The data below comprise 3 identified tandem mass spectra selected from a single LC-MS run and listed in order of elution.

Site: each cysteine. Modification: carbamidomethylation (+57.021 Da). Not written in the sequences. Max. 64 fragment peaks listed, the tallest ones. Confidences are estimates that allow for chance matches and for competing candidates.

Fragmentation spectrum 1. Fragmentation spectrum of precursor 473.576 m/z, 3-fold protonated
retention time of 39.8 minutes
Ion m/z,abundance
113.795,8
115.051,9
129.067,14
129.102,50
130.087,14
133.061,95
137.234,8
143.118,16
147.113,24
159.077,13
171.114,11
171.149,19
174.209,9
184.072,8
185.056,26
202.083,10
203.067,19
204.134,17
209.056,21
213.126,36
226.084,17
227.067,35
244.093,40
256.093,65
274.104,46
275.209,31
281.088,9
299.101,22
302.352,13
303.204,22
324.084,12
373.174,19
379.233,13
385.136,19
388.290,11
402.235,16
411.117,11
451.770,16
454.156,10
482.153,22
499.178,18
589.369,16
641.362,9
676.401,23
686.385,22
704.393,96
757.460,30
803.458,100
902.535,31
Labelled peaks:
147.113,y1
275.209,y2
388.290,y3
589.369,y5
704.393,y6
803.458,y7
402.235,y7^2
902.535,y8
451.770,y8^2
244.093,b2
129.102,y1-H2O
130.087,y1-NH3
686.385,y6-H2O
226.084,b2-H2O
227.067,b2-NH3
499.178,b5-H2O
256.093,int(DSA-H2O)
274.104,int(DSA)
373.174,int(DSAV)
Peptide: DQDSAVVS[Formyl]SNIKK
Estimated confidence: 0.85
Competing matches: other (0.15)

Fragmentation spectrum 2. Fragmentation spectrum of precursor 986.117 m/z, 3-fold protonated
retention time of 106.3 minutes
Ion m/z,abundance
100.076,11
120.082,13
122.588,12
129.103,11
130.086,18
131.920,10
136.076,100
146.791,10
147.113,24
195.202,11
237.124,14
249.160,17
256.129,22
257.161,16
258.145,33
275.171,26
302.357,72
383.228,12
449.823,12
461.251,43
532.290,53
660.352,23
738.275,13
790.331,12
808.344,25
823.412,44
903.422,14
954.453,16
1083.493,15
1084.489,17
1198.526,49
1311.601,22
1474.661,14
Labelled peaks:
147.113,y1
275.171,y2
461.251,y3
532.290,y4
660.352,y5
823.412,y6
954.453,y7
1083.493,y8
1198.526,y9
1311.601,y10
1474.661,y11
808.344,b8
129.103,y1-H2O
130.086,y1-NH3
257.161,y2-H2O
258.145,y2-NH3
256.129,b3-H2O
790.331,b8-H2O
903.422,b9-H2O
120.082,Imm-F
136.076,Imm-Y
1084.489,y8 isotope
Peptide: ATTGTDNFLSTSNATYIDEMYQAWQK
Estimated confidence: 0.90
Competing matches: nothing close

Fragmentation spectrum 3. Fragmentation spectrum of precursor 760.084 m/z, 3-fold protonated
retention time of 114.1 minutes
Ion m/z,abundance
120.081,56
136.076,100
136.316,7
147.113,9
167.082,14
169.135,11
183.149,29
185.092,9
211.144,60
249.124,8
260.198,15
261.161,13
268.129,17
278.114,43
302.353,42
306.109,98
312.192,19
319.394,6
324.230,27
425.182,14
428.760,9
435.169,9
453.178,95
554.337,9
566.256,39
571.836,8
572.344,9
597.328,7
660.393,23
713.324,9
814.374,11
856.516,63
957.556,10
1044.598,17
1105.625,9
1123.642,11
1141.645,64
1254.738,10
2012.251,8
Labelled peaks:
147.113,y1
260.198,y2
660.393,y6
856.516,y8
428.760,y8^2
957.556,y9
1044.598,y10
1141.645,y11
1254.738,y12
306.109,b2
453.178,b3
566.256,b4
713.324,b5
814.374,b6
1123.642,y11-H2O
435.169,b3-H2O
278.114,a2
425.182,a3
167.082,int(PS-H2O)
183.149,int(PL-CO)
185.092,int(PS)
211.144,int(PL)
249.124,int(FT)
261.161,int(FL)
312.192,int(TPL)
324.230,int(PLL)
597.328,int(PVGTIE)
120.081,Imm-F
136.076,Imm-Y
Peptide: [Formyl]-NYFLFTPLLPSTPVGTIELK
Estimated confidence: 0.90
Competing matches: nothing close

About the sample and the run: Taxonomy: Saccharomyces cerevisiae. Complexome profiling of yeast mitochondria: digitonin-solubilised mitochondrial protein assemblies were separated by blue native gel electrophoresis, the gel lane was cryo-sliced into 0.3 mm slices and each slice was analysed by quantitative LC-MS to build abundance-mass profiles for the mitochondrial proteome. The profiles were used to find assemblies and quality-control factors at the protein import gate. Experimental condition: material: isolated mitochondria; extract: digitonin-solubilised protein complexes, blue native gel slice; fraction: gel slice 113. Enzyme used for proteolysis: trypsin. Tandem mass spectra were obtained on Orbitrap Exploris 480.